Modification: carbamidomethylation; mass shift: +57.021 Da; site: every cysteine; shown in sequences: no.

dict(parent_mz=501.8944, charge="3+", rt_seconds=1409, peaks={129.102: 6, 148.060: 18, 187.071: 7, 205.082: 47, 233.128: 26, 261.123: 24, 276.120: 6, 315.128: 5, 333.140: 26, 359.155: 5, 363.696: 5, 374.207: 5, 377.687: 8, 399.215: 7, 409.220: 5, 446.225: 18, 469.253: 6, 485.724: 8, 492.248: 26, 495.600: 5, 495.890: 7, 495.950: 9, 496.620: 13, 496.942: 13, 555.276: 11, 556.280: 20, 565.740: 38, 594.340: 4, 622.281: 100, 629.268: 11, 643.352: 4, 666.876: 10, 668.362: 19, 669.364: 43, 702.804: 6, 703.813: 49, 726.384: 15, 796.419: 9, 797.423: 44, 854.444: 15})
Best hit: PYICSECGKSFR (prob. 0.99)
Modifications: only the fixed ones
Calculated monoisotopic mass: 1502.6646 Da
Error: -2.2 ppm
Bond coverage: 7 of 11
Observed mass: 1502.661 Da
Matched peaks:
233.128 a2
261.123 b2
374.207 b3
377.687 y6 2+
409.220 y3
485.724 y8 2+
495.890 precursor-H2O 3+
565.740 y9 2+
594.340 y5
622.281 y10 2+
703.813 y11 2+

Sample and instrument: Sample conditions: run type: standard. Method used for fragmentation: HCD. The sample consists of synthetic peptides.